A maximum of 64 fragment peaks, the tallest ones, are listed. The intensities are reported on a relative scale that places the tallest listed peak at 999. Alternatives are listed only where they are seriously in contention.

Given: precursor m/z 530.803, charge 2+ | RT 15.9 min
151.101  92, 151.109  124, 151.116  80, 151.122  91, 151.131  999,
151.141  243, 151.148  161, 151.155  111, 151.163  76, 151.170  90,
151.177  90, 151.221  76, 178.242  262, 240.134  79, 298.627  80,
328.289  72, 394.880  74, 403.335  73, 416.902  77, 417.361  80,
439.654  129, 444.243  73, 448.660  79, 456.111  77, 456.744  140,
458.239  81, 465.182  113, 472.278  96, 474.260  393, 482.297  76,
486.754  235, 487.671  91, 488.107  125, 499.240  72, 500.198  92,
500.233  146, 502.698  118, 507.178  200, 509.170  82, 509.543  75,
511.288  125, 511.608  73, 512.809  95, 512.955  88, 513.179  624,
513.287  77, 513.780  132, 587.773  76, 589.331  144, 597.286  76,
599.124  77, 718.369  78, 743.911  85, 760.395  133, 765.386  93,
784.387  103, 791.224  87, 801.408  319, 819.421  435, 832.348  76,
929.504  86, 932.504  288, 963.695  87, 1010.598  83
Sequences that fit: {"KLTESNQKL": "strong, 95%"}
Explained intensity: 20%; Bond coverage: 6 of 8; Taxon: Homo sapiens
Interpreted peaks: 589.331 y5, 718.369 y6 +E, 819.421 y7 +T, 932.504 y8 +L, 472.278 b4, 801.408 b7 +SNQ, 929.504 b8 +K, 458.239 y8-NH3²⁺, 784.387 b7-NH3, 456.744 b8-NH3²⁺

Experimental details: Organism(s): Homo sapiens. No protease step here; the peptides were measured undigested. Fragmentation method: CID.